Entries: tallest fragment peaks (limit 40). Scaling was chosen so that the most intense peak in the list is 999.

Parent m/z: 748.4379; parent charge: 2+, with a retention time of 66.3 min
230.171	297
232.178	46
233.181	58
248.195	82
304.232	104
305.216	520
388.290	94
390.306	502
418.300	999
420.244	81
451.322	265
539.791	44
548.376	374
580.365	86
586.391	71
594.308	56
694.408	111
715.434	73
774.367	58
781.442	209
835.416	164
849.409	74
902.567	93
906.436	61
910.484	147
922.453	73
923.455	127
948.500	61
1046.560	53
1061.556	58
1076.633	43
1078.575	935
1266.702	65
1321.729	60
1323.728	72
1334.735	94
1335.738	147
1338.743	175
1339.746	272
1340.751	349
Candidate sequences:
#1 [+304.2071]-LPAESNEK[+304.2071] [secure, 99%]
Chemical formula: C53[13C]14H112N12[15N]4O21 | Precursor error: +4.9 ppm | Share of listed intensity explained: 55% | Bond coverage: 6 of 7 | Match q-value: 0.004 | Protein: Oxysterol-binding protein 1 (Osbp, Q3B7Z2) | Protein positions: 245-252 | Measured neutral mass: 1494.861 Da
Assigned peaks: 305.22 [cleaved tag], 390.31 [a1], 418.30 [b1], 451.32 [y1], 539.79 [y7(2+)], 580.37 [y2], 586.39 [b3], 694.41 [y3], 715.43 [b4], 781.44 [y4], 910.48 [y5], 1061.56 [y7-NH3], 1078.58 [y7]

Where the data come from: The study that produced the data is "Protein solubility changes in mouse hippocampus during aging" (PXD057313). The analysed material came from Mus musculus. Sample details: run type: fraction series; material: hippocampus; fraction: 40. Peptides were generated by digestion with trypsin. The peptide ions were fragmented by HCD; the mass spectrometer was Orbitrap Exploris 480.